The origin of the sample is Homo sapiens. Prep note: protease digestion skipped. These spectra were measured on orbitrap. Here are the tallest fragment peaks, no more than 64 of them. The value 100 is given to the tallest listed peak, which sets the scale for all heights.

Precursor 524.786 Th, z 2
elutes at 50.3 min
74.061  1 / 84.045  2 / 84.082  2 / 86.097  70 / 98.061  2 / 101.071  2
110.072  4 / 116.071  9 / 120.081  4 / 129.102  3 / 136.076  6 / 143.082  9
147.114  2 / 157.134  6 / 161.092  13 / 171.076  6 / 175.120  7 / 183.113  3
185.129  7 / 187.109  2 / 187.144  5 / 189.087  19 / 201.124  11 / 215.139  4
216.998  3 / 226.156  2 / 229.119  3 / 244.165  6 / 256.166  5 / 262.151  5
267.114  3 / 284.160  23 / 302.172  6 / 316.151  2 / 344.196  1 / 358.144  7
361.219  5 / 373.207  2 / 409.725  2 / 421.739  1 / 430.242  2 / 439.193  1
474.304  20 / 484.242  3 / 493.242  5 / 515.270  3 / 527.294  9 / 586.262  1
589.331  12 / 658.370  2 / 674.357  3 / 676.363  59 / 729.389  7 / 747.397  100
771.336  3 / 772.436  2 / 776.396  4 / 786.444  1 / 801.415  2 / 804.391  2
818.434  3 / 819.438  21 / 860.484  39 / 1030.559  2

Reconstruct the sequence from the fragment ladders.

The precursor's neutral mass is 1047.557 Da, given m/z 524.786 and charge 2+.

y series from the C-terminal end, starting value H2O + H+ (19.018):
y1 175.120: +156.102 = R
y2 262.151: +87.031 = S
y3 361.219: +99.068 = V
y4 474.304: +113.085 = L/I
y5 589.331: +115.027 = D
y6 676.363: +87.032 = S
y7 747.397: +71.034 = A
y8 860.484: +113.087 = L/I
The last y ion falls 188.08 short of MH+, which corresponds to tentatively G + M, or S + T, order unknown

b ions, from the N-terminus, starting at a proton (1.007):
b2 189.087: +188.080 = tentatively G + M, or S + T, order unknown
b3 302.172: +113.085 = L/I
b4 373.207: +71.035 = A

Result: <188.080>LASDLVSR, incomplete where a mass is shown. I and L are not distinguished.

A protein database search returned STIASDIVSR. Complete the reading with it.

188.080 Da is ST, whose residues add up to 188.080.
Its calculated mass is 1047.556 Da, and the precursor gives 1047.557.

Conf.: 0.99
Assignments: 74.06 = imm(T), 86.10 = imm(L/I), 157.13 = internal-IA-CO, 161.09 = a2, 171.08 = b2-H2O, 175.12 = y1, 185.13 = internal-IA, 187.11 = internal-VS, 187.14 = internal-TI-CO, 189.09 = b2, 201.12 = internal-DI-CO, 215.14 = internal-TI, 229.12 = internal-DI, 262.15 = y2, 284.16 = b3-H2O, 302.17 = b3, 316.15 = internal-SDI, 344.20 = y3-NH3, 361.22 = y3, 373.21 = b4, 421.74 = y8-H2O++, 474.30 = y4, 589.33 = y5, 676.36 = y6, 729.39 = y7-H2O, 747.40 = y7, 860.48 = y8